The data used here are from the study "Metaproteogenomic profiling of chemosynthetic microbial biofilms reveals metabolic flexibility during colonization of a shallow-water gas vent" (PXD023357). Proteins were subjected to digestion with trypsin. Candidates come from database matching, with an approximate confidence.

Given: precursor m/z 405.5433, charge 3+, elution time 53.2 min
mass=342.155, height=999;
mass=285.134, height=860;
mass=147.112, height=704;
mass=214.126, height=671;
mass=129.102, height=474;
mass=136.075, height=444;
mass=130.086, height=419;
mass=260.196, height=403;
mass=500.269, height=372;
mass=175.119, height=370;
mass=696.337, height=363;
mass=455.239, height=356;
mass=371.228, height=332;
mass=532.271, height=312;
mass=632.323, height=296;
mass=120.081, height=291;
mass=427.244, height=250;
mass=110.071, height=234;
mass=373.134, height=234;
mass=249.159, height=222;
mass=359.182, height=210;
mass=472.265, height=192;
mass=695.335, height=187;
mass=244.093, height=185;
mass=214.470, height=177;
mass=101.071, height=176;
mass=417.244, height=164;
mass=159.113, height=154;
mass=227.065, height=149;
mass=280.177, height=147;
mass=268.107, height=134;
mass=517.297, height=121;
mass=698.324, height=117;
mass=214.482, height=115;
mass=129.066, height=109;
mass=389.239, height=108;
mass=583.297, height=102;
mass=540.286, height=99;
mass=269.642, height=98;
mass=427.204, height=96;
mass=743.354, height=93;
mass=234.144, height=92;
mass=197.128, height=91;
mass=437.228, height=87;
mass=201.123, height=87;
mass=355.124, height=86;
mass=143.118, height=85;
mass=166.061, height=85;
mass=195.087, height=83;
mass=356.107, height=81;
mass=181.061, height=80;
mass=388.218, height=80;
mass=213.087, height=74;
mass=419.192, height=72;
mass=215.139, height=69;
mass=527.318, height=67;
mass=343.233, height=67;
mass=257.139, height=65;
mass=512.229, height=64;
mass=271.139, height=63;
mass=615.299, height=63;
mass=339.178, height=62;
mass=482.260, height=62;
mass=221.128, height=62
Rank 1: FHGIQDQEIK
Estimated confidence: 0.55
Other candidates: FHGLQDQEIK [0.40]
The I/L forms fit the peaks equally well.
Identified fragments (best match): Q immonium at 101.071 | H immonium at 110.071 | F immonium at 120.081 | y1-H2O at 129.102 | y1-NH3 at 130.086 | y1 at 147.112 | int. HG at 195.087 | int. QD at 244.093 | a2 at 257.139 | y2 at 260.196 | b2 at 285.134 | b3 at 342.155 | int. DQE-H2O at 355.124 | y3-H2O at 371.228 | int. DQE at 373.134 | y3 at 389.239 | a4 at 427.244 | b4-H2O at 437.228 | b4 at 455.239 | y4-NH3 at 500.269 | y4 at 517.297 | b5 at 583.297 | y5-NH3 at 615.299 | y5 at 632.323 | b6 at 698.324 | y6-NH3 at 743.354